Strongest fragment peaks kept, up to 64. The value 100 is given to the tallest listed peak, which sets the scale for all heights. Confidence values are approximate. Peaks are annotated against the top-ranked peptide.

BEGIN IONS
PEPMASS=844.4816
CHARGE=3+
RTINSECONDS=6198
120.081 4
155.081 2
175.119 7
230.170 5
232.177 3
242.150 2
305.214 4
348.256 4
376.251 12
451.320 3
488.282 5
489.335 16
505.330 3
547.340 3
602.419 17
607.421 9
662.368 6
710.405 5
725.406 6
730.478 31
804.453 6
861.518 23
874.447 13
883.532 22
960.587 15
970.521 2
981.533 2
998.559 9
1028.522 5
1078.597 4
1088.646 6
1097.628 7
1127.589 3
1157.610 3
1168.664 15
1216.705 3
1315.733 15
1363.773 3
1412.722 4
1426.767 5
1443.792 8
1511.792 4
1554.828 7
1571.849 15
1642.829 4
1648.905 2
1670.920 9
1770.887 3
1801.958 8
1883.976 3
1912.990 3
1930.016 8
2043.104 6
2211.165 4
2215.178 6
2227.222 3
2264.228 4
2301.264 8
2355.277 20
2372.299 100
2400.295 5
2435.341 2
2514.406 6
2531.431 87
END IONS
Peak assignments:
immonium F 120.081
y1 175.119
internal LQ 242.150
cleaved tag 305.214
a1 348.256
b1 376.251
b2 489.335
b3 602.419
y2 607.421
b4 730.478
b5 861.518
y4 883.532
b6 960.587
y5-NH3 981.533
y5 998.559
y15++ 1078.597
b7 1088.646
y6 1097.628
y7 1168.664
b8 1216.705
y8 1315.733
b9 1363.773
y9-NH3 1426.767
y9 1443.792
y10-NH3 1554.828
y10 1571.849
b12 1648.905
y11 1670.920
y12 1801.958
y13-NH3 1912.990
y13 1930.016
y14 2043.104
precursor 2531.431
Best candidate: [+304.2071]-ALLQMVQQFAVDFEK[+304.2071]R (0.99)
Chemical formula: C103[13C]14H189N25[15N]4O30S | Mass error: +0.1 ppm | Cleavages seen: 14 of 15

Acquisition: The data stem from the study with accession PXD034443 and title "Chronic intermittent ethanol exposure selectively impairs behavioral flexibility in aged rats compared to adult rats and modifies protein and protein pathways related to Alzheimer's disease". Taxon: Rattus norvegicus. Conditions of this sample: material: hippocampus; time: aged (70 weeks old at start); tmt mix: ethanol gavage and water gavage rats; fraction: 17. Digestion enzyme: trypsin. Spectra from Q Exactive HF.